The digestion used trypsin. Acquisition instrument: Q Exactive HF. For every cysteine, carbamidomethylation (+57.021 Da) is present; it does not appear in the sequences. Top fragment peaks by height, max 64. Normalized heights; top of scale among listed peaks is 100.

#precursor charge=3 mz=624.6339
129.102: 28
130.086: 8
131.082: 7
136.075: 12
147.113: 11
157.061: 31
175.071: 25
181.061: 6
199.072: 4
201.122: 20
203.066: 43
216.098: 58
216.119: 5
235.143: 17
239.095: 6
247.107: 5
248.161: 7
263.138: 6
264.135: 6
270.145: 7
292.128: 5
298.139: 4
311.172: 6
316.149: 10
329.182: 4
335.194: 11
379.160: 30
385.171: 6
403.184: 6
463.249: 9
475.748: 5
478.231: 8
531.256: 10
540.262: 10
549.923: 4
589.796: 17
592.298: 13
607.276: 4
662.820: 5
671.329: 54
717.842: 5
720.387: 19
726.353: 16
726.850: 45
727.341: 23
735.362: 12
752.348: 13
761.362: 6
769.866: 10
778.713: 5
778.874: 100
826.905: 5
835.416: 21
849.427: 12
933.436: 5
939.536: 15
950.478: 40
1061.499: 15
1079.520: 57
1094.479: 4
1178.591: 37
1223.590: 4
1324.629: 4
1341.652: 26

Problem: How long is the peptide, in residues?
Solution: Length: 16 residues.

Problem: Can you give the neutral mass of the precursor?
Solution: M = (m/z − 1.00728) × 3 = 1870.880 Da.

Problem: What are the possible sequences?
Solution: SDISQYVETEKEQSTK
Confidence: firm, 99%
Competing matches: -

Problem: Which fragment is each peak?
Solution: y1+ 147.113, y2+ 248.161, y3+ 335.194, y4+ 463.249, y5+ 592.298, y6+ 720.387, y7+ 849.427, y8+ 950.478, y8++ 475.748, y9+ 1079.520, y9++ 540.262, y10+ 1178.591, y10++ 589.796, y11+ 1341.652, y11++ 671.329, y12++ 735.362, y13++ 778.874, y14++ 835.416, b2+ 203.066, b3+ 316.149, b4+ 403.184, y1-H2O+ 129.102, y1-NH3+ 130.086, y9-H2O+ 1061.499, y9-H2O++ 531.256, y11-NH3+ 1324.629, y11-NH3++ 662.820, y12-H2O++ 726.353, y12-NH3++ 726.850, y13-H2O++ 769.866, y14-NH3++ 826.905, b3-H2O+ 298.139, b4-H2O+ 385.171, a2+ 175.071, int(IS) 201.122, int(SQ) 216.098, int(YV-CO) 235.143, int(YV) 263.138, int(QY-CO) 264.135, int(QY) 292.128, int(ISQ-H2O) 311.172, int(ISQ) 329.182, int(SQY) 379.160, int(SQYV) 478.231, immonium Y 136.075

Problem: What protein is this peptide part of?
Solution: GltT (BATR1942_02725, A0ABN3Z761), residues 115 to 130.

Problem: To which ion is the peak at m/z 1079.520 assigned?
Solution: m/z 1079.520 is identified as y9+, representing the last 9 residues (ETEKEQSTK), charge 1+.

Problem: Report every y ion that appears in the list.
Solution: y1, y2, y3, y4, y5, y6, y7, y8, y9, y10, y11, y12, y13 and y14.

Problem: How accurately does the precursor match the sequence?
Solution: Expected m/z 624.6338; deviation +0.1 ppm.